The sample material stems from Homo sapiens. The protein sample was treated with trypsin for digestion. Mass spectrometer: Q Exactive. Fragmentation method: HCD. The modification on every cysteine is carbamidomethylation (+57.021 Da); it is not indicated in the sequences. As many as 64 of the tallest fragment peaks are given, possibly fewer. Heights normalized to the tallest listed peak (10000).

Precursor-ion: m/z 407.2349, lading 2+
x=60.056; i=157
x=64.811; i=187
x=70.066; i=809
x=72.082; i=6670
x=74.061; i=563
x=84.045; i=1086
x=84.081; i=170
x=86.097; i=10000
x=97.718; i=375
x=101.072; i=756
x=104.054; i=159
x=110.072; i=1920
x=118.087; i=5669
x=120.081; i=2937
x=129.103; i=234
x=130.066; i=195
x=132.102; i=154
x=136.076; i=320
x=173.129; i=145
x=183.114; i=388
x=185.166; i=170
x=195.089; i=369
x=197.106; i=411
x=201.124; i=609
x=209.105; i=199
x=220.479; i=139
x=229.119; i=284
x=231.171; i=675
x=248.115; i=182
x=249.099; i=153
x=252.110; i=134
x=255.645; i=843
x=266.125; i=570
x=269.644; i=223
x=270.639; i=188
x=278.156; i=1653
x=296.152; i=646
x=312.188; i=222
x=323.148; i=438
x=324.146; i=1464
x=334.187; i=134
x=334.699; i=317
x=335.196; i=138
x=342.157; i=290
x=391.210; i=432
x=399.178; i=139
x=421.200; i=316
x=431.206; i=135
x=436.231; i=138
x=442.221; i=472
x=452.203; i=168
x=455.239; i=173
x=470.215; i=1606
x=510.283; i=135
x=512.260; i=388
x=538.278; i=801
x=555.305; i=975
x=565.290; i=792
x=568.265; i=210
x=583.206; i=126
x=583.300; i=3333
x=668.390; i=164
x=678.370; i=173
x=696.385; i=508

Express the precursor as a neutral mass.
812.455 Da = 2 × (m/z − 1.00728).

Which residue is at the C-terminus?
Residue: valine (V).

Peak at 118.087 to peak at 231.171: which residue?
The step is 113.084; leucine or isoleucine (L/I) has residue mass 113.084 and matches it.

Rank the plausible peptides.
AGHGFLLV, 0.95

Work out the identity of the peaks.
118.087	y1
231.171	y2
266.125	b3
323.148	b4
470.215	b5
583.300	b6
696.385	b7
248.115	b3-H2O
452.203	b5-H2O
565.290	b6-H2O
678.370	b7-H2O
101.072	a2
442.221	a5
555.305	a6
668.390	a7
195.089	int(GH)
252.110	int(GHG)
342.157	int(HGF)
399.178	int(GHGF)
455.239	int(HGFL)
72.082	Imm-V
86.097	Imm-L/I
110.072	Imm-H
120.081	Imm-F